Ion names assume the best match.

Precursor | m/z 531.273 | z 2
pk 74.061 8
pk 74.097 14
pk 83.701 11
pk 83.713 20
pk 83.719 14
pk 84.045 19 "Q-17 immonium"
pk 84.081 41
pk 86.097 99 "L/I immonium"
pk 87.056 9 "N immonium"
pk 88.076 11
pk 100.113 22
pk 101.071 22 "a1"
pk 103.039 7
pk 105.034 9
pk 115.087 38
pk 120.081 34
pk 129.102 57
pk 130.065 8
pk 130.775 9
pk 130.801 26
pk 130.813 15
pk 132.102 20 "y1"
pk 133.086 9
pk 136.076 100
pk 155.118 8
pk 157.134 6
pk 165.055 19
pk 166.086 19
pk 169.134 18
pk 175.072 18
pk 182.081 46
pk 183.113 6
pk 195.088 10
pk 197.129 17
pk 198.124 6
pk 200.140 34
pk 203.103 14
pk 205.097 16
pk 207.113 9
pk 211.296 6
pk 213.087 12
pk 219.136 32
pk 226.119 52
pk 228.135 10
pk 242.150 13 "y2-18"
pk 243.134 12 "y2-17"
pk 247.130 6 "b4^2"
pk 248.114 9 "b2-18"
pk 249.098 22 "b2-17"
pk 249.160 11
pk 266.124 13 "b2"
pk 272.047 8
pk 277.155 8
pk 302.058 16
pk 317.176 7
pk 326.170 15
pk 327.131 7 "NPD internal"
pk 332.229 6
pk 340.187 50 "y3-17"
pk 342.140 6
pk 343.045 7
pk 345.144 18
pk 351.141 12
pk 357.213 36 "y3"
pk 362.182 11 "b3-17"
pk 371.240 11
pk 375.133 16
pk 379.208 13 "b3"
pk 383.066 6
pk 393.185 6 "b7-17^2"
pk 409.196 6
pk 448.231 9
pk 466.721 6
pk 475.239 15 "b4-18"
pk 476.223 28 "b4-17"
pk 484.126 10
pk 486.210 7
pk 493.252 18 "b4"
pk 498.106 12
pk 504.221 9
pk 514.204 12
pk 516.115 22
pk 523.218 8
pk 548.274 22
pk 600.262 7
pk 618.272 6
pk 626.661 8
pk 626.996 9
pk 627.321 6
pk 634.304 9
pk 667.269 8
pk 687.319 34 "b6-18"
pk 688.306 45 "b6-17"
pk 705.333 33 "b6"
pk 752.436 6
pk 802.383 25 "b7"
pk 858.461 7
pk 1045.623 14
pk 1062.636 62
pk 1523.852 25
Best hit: QHLNPDPQL - 99%
Modifications: none
Molecular formula: C46H72N14O15
Calculated monoisotopic mass: 1060.5302 Da
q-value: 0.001
Protein's organism: Homo sapiens

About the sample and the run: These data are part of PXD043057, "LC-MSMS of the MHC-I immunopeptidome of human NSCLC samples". organism=Homo sapiens. Conditions of this sample: material: lung tumor tissue; clinical group: non-small cell lung carcinoma; extract: MHC class I immunoprecipitation (W6/32), eluted peptides. Was there a digestion step? No, the peptides were measured without protease treatment. Spectrometer: orbitrap.